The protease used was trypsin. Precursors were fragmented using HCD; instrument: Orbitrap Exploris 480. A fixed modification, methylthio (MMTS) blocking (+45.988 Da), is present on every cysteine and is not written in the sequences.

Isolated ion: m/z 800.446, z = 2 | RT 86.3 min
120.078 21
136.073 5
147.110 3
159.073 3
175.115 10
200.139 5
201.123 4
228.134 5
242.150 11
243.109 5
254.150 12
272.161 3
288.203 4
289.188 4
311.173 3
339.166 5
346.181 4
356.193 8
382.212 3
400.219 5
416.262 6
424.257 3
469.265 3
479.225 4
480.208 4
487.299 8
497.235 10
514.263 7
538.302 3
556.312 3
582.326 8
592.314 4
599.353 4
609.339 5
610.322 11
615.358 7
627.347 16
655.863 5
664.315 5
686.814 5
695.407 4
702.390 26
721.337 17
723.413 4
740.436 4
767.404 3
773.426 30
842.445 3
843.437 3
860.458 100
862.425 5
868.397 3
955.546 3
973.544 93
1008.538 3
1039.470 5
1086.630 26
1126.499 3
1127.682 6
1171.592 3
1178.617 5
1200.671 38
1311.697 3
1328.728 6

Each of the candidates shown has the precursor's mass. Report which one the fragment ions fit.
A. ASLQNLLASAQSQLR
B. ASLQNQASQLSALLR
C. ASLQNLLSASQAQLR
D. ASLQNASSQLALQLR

It's C: ASLQNLLSASQAQLR.

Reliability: 99%
Peak assignments:
internal NL-28: 200.139
internal SL: 201.123
internal NL: 228.134
internal LQ: 242.150
internal QN: 243.109
b3-18: 254.150
b3: 272.161
y2: 288.203
internal LQN: 356.193
b4-18: 382.212
b4: 400.219
y3: 416.262
y4: 487.299
b5-17: 497.235
b5: 514.263
a6: 599.353
b6-18: 609.339
b6-17: 610.322
y5: 615.358
b6: 627.347
y12-18^2+: 655.863
y6: 702.390
b7: 740.436
y7: 773.426
y8-18: 842.445
y8-17: 843.437
y8: 860.458
y9: 973.544
y10: 1086.630
y11: 1200.671
y12-17: 1311.697
y12: 1328.728